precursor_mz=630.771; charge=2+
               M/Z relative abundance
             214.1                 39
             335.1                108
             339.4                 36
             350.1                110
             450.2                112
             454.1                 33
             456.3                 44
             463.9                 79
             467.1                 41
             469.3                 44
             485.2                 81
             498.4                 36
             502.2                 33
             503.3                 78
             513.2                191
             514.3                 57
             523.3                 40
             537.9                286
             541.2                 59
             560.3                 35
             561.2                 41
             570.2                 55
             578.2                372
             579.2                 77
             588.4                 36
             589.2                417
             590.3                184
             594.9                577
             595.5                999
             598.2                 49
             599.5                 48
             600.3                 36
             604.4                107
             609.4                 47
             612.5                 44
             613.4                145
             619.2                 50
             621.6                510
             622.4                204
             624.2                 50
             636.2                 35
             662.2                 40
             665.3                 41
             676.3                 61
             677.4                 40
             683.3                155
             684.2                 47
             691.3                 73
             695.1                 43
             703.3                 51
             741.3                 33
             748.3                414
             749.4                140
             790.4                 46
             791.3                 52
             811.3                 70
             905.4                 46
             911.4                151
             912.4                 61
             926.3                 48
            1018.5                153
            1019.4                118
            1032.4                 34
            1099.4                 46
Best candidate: ADYYGIQDC[+57.0215]R [99%]
Molecular formula: C53H77N15O19S
Calculated monoisotopic mass: 1259.5241 Da
Cleavages seen: 8 of 9
Protein's organism: Eubacterium limosum
Precursor neutral mass: 1259.527 Da
Residues the ladder does not order: C9-R10
Annotated peaks: 335.1: y2; 450.2: y3; 578.2: y4; 691.3: y5; 748.3: y6; 911.4: y7; 456.3: y7 2+; 537.9: y8 2+; 595.5: y9 2+; 350.1: b3; 513.2: b4; 570.2: b5; 683.3: b6; 811.3: b7; 926.3: b8; 560.3: y4-H2O; 561.2: y4-NH3; 665.3: b6-H2O; 485.2: a4; 621.6: p-H2O 2+; 514.3: b4 M+1; 579.2: y4 M+1; 684.2: b6 M+1; 749.4: y6 M+1; 912.4: y7 M+1

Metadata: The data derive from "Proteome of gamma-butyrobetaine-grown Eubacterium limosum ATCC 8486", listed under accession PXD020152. The sample originates from Eubacterium limosum. Experimental condition: strain: ATCC 8486; genome: CP019962.1; material: cells; treatment: gamma-butyrobetaine as growth substrate; dose: 50 mM; medium: defined anaerobic low salt medium. The protein sample was treated with trypsin for digestion. Instrument | Orbitrap Fusion. Fragment m/z values are accurate only to about 0.5.